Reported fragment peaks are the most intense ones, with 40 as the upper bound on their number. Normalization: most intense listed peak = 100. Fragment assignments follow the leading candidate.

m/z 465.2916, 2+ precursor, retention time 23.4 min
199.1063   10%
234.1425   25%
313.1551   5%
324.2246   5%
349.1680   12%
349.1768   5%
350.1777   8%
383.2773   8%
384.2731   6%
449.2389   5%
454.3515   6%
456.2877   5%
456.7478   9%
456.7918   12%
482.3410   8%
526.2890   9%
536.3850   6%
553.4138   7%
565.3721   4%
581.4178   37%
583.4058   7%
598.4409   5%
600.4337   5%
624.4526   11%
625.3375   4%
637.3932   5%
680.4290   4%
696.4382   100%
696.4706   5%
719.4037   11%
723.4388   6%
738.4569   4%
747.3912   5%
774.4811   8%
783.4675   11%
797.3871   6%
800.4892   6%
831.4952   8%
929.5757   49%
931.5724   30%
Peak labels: 234.1425 is y2, 349.1680 is y3, 383.2773 is b3, 456.2877 is precursor-H2O^2, 482.3410 is b4, 553.4138 is a5, 581.4178 is b5, 696.4382 is b6, 783.4675 is b7, 929.5757 is precursor
Proposed sequence: RLLVVDSK
Chance of being right: 99%
Mods: none; Monoisotopic mass: 928.5706 Da; Mass error: -2.1 ppm; Explained intensity: 55%; Precursor neutral mass: 928.569 Da; Residues the ladder does not order: R1-L3

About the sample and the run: The specimen is from Flavobacterium johnsoniae. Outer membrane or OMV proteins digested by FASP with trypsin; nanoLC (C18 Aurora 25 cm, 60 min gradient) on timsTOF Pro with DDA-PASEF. Recorded for this sample: medium: CYE medium. The protein sample was treated with trypsin for digestion. The experiment used timsTOF Pro as its mass spectrometer.